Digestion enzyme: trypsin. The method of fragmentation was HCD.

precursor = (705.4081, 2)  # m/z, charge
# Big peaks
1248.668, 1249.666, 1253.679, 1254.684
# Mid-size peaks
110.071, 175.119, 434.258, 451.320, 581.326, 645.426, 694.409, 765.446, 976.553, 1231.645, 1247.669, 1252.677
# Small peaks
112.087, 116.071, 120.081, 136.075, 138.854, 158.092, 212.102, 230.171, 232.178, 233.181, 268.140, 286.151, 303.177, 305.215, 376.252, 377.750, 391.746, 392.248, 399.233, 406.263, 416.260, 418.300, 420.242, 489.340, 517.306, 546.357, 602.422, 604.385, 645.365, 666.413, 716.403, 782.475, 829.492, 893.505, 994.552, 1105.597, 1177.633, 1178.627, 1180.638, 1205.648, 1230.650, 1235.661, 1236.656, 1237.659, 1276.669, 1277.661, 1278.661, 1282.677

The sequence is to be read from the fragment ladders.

Precursor: m/z 705.4081; charge: 2+; neutral mass: 1408.802 Da.

y series, C-terminal end first, starting from the mass of water plus a proton (19.018):
y1 175.119: +156.101 = R
y2 303.177: +128.058 = Q
y3 416.260: +113.083 = L/I
y4 517.306: +101.046 = T
y5 645.365: +128.059 = Q
y6 716.403: +71.038 = A
y7 829.492: +113.089 = L/I
y8 976.553: +147.061 = F
Delta (MH+ - last y): 433.26 = E with the terminal +304.21

Start at 1.007 (a proton) and follow the b series from the N-terminus:
b1 434.258: +433.251 = E with the terminal +304.21
b2 581.326: +147.068 = F
b3 694.409: +113.083 = L/I
b4 765.446: +71.037 = A
b5 893.505: +128.059 = Q
b6 994.552: +101.047 = T
From the final b ion to the whole peptide (MH+ minus water): 397.25 = residues not identified by this step

Matched peptide: [TMTpro]-EFLAQTLQR. Calculated mass: 1408.800 Da. Note that the steps do not separate L from I.

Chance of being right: 0.99
Annotated peaks: 175.119 -> y1, 303.177 -> y2, 416.260 -> y3, 517.306 -> y4, 645.365 -> y5, 716.403 -> y6, 829.492 -> y7, 976.553 -> y8, 434.258 -> b1, 581.326 -> b2, 694.409 -> b3, 765.446 -> b4, 893.505 -> b5, 994.552 -> b6, 158.092 -> y1-17, 286.151 -> y2-17, 399.233 -> y3-17, 406.263 -> a1, 666.413 -> a3, 112.087 -> immonium R-17, 120.081 -> immonium F, 305.215 -> intact tag